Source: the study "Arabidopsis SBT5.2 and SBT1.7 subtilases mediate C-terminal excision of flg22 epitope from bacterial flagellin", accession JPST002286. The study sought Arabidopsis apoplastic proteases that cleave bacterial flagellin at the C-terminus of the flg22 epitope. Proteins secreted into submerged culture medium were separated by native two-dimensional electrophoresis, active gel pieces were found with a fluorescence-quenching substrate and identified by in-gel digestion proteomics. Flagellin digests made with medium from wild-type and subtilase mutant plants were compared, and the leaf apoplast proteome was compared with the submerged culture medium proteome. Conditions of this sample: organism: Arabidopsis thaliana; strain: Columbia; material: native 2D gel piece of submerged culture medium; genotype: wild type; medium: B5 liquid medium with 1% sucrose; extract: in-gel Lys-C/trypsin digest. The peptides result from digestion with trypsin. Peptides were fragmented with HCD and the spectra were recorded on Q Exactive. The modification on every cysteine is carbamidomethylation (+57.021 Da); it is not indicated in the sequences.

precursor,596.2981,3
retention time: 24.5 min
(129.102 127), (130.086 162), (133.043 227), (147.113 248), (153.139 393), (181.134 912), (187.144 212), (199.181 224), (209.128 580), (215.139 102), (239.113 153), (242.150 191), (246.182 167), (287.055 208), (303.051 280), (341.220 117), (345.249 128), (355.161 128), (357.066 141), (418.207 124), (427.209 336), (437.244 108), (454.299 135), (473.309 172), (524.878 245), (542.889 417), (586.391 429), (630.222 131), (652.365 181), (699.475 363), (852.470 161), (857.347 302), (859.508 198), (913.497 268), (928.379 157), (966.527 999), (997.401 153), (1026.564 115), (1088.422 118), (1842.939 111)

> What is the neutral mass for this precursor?
The m/z less the proton mass (1.00728), all multiplied by 3, is 1785.872 Da.

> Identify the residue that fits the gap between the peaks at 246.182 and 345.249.
Gap 99.067: valine (V), residue mass 99.068.

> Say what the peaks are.
y1-H2O 129.102
y1-NH3 130.086
imm C(cam) 133.043
y1 147.113
y2 246.182
LQV internal 341.220
y3 345.249
PEQ internal 355.161
LLQV internal 454.299
y4 473.309
y5 586.391
PEQCD internal 630.222
y6 699.475
b8 857.347
y7 859.508
b9 928.379
b10 1088.422

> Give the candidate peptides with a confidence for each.
1. IPEQCDGGACLLQVVK (confidence 99%)

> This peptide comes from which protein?
non-specific serine/threonine protein kinase (AT9943_LOCUS3650, A0A7G2E038, Arabidopsis thaliana), residues 1571 to 1586 (other genes whose proteins hold it: 5).